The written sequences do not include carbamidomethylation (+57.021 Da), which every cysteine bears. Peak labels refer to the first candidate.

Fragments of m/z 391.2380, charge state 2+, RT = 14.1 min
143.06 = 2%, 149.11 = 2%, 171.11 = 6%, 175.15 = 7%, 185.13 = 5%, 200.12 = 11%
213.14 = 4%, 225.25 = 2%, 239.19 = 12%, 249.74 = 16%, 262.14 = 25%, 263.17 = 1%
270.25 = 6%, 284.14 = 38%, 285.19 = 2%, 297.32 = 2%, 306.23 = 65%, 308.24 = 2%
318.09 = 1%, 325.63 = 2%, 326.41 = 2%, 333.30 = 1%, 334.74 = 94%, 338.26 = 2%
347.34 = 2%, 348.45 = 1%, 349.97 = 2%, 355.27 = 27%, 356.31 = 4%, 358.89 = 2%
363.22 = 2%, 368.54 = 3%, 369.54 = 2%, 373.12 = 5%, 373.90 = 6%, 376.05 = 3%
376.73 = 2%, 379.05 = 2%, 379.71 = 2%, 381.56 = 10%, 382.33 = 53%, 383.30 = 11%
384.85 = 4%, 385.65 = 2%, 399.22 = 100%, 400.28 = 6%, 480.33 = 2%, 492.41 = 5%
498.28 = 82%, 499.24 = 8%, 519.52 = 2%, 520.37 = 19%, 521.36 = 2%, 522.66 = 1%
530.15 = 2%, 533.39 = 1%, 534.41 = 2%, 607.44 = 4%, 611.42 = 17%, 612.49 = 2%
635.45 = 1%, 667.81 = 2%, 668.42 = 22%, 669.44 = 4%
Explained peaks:
y1 +R 175.15
y2 +S 262.14
y3 +H 399.22
y4 +V 498.28
y4^2 249.74
y5 +L 611.42
y5^2 306.23
y6 +G 668.42
y6^2 334.74
b2 +LG 171.11
b3 +L 284.14
b5 +VH 520.37
b6 +S 607.44
a4 355.27
p-H2O^2 382.33
y3 M+1 400.28
y4 M+1 499.24
b5 M+1 521.36
y5 M+1 612.49
y6 M+1 669.44
Sequence: LGLVHSR (prob. 98%)
PTMs: none | Formula: C34H60N12O9 | Precursor mass error: +1.1 ppm | Matched intensity: 81% | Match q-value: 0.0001 | From protein: Glutamate synthase, large subunit (gltB, A0A0H3KEH4) | Organism: Staphylococcus aureus | Residues whose order the peaks leave open: none

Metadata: Sampled organism(s): Staphylococcus aureus subsp. aureus str. Newman. Sample details: strain: Newman; material: cells; medium: chemically defined medium without methionine; treatment: methionine addition after methionine deprivation; dose: 10 mM methionine; time: 240 min after methionine addition; method: Orbitrap Elite, label-free. The peptides come from proteins digested with trypsin. The experiment used CID for fragmentation. Fragments were measured at unit resolution, so match them within 0.5 m/z.